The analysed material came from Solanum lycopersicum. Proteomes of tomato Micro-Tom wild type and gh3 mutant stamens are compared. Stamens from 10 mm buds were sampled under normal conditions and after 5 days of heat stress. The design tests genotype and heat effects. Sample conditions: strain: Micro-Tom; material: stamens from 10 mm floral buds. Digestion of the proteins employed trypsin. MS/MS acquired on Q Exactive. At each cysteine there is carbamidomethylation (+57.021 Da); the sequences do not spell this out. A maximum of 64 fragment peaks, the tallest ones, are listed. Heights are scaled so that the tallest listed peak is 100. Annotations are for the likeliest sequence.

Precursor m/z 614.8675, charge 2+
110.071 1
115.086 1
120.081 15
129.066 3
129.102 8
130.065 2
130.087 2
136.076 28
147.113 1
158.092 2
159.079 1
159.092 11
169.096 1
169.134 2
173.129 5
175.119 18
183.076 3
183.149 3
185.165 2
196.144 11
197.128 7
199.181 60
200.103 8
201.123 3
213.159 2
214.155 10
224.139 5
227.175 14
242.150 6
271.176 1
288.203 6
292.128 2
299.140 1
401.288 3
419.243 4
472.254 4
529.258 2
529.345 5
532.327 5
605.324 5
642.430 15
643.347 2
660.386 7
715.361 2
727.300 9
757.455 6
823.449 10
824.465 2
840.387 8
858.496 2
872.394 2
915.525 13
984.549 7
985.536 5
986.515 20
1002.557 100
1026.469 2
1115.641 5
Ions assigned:
y_1-17: 158.092
internal IS-28: 173.129
y_1: 175.119
a_2: 199.181
internal IS: 201.123
internal LQ-28: 214.155
b_2: 227.175
internal LQ: 242.150
y_2-17: 271.176
y_2: 288.203
y_3: 401.288
y_4: 529.345
y_5: 642.430
y_6: 757.455
y_7: 858.496
y_8: 915.525
y_9-18: 984.549
y_9-17: 985.536
y_9: 1002.557
y_10: 1115.641
Top hit: LISGTDLQLLR
Certainty: confident, 99%
Modified residues: none
Precursor error: +1.4 ppm
Share of listed intensity explained: 58%
Bond coverage: 10 of 10
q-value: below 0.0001
Source protein: V-type proton ATPase subunit H (LOC101264594, A0A3Q7J3B7)
Organism: Solanum lycopersicum
Neutral mass: 1227.720 Da
Order not shown by the fragments: none